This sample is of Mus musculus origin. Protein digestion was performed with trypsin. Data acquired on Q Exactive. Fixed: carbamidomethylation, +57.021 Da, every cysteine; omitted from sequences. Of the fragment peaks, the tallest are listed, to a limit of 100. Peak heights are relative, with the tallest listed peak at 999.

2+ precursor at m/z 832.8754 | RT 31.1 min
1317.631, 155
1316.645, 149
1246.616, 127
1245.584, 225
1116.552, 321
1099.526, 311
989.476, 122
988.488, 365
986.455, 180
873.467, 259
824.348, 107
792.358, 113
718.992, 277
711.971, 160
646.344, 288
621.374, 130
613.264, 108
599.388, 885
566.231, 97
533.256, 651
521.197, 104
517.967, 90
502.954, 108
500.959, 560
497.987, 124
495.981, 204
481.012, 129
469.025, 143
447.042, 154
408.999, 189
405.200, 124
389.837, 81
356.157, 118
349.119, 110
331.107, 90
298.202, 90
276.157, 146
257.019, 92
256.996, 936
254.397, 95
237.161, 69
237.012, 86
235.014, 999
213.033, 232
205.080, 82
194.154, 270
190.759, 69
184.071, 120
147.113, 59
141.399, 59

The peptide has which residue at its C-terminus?
Residue: lysine (K).

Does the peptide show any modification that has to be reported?
Yes; oxidation on M4.

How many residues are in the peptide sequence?
17 residues.

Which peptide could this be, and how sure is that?
GSGM[+15.9949]AEQDGGLIGAEEK
ID confidence: firm

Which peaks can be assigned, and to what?
y1 at 147.113, b3-H2O at 184.071, y2 at 276.157, b4-H2O at 331.107, b4 at 349.119, b5-CH4SO at 356.157, y3 at 405.200, y5 at 533.256, y6 at 646.344, precursor-NH3^2 at 824.348, y9 at 873.467, y10 at 988.488, y11-NH3 at 1099.526, y11 at 1116.552, y12 at 1245.584, y13 at 1316.645

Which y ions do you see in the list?
y1, y2, y3, y5, y6, y9, y10, y11, y12 and y13.